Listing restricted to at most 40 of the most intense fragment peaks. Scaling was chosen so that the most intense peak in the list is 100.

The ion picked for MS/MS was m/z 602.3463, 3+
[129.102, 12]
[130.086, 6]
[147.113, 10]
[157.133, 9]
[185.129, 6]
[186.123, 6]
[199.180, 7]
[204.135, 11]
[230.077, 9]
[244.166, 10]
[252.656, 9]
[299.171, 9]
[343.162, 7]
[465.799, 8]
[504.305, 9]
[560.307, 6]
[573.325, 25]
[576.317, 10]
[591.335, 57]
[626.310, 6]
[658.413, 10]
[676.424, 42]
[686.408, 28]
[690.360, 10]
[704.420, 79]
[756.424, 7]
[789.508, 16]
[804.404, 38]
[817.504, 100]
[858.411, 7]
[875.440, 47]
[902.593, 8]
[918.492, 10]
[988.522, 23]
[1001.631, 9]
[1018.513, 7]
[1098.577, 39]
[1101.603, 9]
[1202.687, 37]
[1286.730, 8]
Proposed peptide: RPIHSILIANNGMAAVK (0.99)
Modified residues: none
Theoretical neutral mass: 1804.0142 Da
Mass error: +1.6 ppm
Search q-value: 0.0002
Neutral mass: 1804.017 Da
Identified fragments:
y1-H2O 129.102
y1-NH3 130.086
y1 147.113
internal-IA-CO 157.133
internal-IA 185.129
b4++ 252.656
internal-IAN 299.171
b8++ 465.799
b4 504.305
b5-H2O 573.325
y6 576.317
b5 591.335
a6 676.424
b6-H2O 686.408
y7 690.360
b6 704.420
a7 789.508
y8 804.404
b7 817.504
y9-NH3 858.411
y9 875.440
y10 988.522
b9 1001.631
y11 1101.603
b12 1286.730

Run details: Sample origin: Arabidopsis thaliana. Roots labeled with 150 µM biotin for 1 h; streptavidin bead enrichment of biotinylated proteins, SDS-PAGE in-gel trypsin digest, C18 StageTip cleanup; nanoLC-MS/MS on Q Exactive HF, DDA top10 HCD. Experimental condition: strain: Col-0; material: root; treatment: biotin 150 µM, 1 h; extract: streptavidin pull-down of biotinylated proteins. Cleavage enzyme: trypsin. Instrument | Q Exactive HF. Peaks come from MaxQuant's processed lists, in which most multiply charged fragments are given as 1+.